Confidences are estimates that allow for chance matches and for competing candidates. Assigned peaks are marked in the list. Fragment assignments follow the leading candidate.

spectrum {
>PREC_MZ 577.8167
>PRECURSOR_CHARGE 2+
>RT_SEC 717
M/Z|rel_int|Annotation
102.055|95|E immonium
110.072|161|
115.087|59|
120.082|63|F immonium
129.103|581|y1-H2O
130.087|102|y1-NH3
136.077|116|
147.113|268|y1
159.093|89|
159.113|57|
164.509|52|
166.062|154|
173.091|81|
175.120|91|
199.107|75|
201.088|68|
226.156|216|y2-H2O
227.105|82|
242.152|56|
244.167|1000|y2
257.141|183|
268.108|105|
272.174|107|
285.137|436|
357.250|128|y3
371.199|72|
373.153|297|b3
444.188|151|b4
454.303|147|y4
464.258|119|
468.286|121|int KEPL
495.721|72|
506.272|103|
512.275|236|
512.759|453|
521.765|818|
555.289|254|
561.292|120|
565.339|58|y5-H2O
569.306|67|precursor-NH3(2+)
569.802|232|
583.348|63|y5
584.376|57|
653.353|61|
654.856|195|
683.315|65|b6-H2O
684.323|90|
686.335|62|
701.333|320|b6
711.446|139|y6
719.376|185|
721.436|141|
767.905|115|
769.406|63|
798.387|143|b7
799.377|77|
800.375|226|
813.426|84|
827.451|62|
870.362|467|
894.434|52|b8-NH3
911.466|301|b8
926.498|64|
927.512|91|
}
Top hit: [Glu->pyro-Glu]-EFNAKEPLPK (confidence 0.75)

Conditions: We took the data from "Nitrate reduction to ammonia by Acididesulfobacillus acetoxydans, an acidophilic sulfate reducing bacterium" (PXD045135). Organism: Acididesulfobacillus acetoxydans. Recorded for this sample: strain: DSM 29876; material: cells; medium: anoxic basal medium with glycerol and yeast extract; time: mid-exponential phase; treatment: nitrate as electron acceptor (20 mM nitrate). The enzyme used for digestion was trypsin. Precursors were fragmented using HCD; instrument: Orbitrap Exploris 480.